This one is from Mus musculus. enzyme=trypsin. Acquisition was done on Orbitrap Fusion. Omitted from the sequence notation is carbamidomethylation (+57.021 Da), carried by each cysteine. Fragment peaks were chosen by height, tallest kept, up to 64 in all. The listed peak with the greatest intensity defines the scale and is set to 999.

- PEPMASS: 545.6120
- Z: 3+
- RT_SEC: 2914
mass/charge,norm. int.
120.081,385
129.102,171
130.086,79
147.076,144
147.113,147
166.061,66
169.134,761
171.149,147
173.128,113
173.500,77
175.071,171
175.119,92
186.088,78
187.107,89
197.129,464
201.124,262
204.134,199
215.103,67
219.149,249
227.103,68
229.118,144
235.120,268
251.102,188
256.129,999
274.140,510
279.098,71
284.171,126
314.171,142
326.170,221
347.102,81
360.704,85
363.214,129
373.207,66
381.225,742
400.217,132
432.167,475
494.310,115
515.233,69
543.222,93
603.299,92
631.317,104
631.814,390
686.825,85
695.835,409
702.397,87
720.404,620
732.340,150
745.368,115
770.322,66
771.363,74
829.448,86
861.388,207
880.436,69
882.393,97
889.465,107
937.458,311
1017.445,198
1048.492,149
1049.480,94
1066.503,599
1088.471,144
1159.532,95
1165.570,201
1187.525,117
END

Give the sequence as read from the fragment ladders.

With m/z 545.6120 and charge 3+, the precursor has a neutral mass of 1633.814 Da.

From a start of water plus a proton (19.018), the y ions read from the C-terminal end:
y1 147.113: +128.095 = K
y2 284.171: +137.058 = H
y3 381.225: +97.054 = P
y4 494.310: +113.085 = L/I
y6 720.404: +226.094 = perhaps E + P (order unknown)
y7 880.436: +160.032 = C(+57.02)
y8 937.458: +57.022 = G
y9 1066.503: +129.045 = E
y10 1165.570: +99.067 = V
Remainder from the last y ion to MH+: 469.25 = an open gap

The b series goes from the N-terminus, and its starting value is a proton (1.007):
b2 175.071: +174.064 = maybe S + S
b3 274.140: +99.069 = V
b4 373.207: +99.067 = V

Joining the ladders at b 373.207 and y 1165.570: 97.05 = P

What the steps support is [gap 174.064]VVPVEGC[gap 226.094]LPHK; they leave the rest open. Mass does not tell L from I, so L stands for either.

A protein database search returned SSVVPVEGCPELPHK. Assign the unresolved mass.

174.064 = SS (calculated 174.064)
226.094 = PE (calculated 226.095)
Total: 1633.813 Da calculated, 1633.814 Da from the precursor.

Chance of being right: 99%
Peaks accounted for:
m/z 129.10: y_1-H2O
m/z 130.09: y_1-NH3
m/z 147.08: a_2
m/z 147.11: y_1
m/z 169.13: int VP-CO
m/z 175.07: b_2
m/z 187.11: int SV
m/z 197.13: int VP
m/z 201.12: int VE-CO
m/z 227.10: int PE
m/z 229.12: int VE
m/z 235.12: int PH
m/z 256.13: b_3-H2O
m/z 274.14: b_3
m/z 284.17: y_2
m/z 326.17: int PVE
m/z 347.10: int EGC
m/z 360.70: y_6 2+
m/z 363.21: y_3-H2O
m/z 373.21: b_4
m/z 381.23: y_3
m/z 494.31: y_4
m/z 543.22: int PVEGC
m/z 631.81: y_11 2+
m/z 702.40: y_6-H2O
m/z 720.40: y_6
m/z 880.44: y_7
m/z 937.46: y_8
m/z 1048.49: y_9-H2O
m/z 1049.48: y_9-NH3
m/z 1066.50: y_9
m/z 1165.57: y_10